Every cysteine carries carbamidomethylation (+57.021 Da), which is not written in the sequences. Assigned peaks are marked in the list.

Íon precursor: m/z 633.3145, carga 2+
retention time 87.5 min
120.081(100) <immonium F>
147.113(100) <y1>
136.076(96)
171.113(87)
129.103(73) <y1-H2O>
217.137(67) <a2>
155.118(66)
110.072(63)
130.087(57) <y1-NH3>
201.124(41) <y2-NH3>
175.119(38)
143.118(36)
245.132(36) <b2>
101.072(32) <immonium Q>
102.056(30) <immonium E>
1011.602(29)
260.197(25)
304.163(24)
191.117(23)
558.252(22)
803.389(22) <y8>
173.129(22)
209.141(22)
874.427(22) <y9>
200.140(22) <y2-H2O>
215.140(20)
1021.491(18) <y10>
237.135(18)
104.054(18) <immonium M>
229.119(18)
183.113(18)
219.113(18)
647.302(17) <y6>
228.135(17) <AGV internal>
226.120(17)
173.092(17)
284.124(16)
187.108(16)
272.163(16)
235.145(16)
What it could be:
#1 MLFAGVDQEGAK (90%)
Modified residues: none; Chemical formula: C55H88N14O18S; Explained intensity: 47%; Backbone bonds with an ion: 5 of 11; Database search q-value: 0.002; Measured neutral mass: 1264.614 Da; Termini: one end was not made by the enzyme

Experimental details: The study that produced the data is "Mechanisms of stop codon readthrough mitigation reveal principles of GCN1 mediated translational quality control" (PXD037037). Species in the dataset: Caenorhabditis elegans and Homo sapiens. Enzyme: trypsin. MS instrument: Q Exactive HF | fragmentation: HCD.